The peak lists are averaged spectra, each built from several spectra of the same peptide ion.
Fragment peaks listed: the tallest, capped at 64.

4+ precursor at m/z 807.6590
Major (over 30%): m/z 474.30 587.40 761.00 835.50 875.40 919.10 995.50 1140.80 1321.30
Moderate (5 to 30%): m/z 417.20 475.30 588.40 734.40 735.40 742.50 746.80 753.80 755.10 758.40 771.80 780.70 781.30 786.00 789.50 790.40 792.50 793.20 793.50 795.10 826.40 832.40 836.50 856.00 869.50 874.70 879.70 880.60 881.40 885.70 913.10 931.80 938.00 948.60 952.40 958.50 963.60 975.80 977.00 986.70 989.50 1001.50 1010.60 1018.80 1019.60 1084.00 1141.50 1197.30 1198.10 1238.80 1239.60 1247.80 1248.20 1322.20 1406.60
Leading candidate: LIESMADFDEETKDKLTAGNALTFLGLER, good
Modifications: none | Molecular formula: C141H227N35O49S | Matched intensity: 53% | Bond coverage: 9 of 28
Fragment assignments: y3 at 417.20; y4 at 474.30; y5 at 587.40; y6 at 734.40; y7 at 835.50; y8 at 948.60; y24+++ at 885.70; y26+++ at 958.50; b21++ at 1140.80; b21+++ at 761.00; b22++ at 1197.30; b23++ at 1247.80; b23+++ at 832.40; b24++ at 1321.30; b24+++ at 881.40; b25+++ at 919.10; b26++ at 1406.60; b26+++ at 938.00; b28+++ at 1018.80; b7-H2O at 742.50; b18-H2O++ at 1010.60; b23-H2O++ at 1238.80; b27+++ or b17-NH3++ at 975.80; y27+++ or y9-H2O at 1001.50; y4 iso1 at 475.30; y5 iso1 at 588.40; y6 iso1 at 735.40; y7 iso1 at 836.50

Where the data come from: Sample: Rattus norvegicus. Fragmentation = CID. Low-resolution MS/MS; allow 0.5 m/z on fragment masses.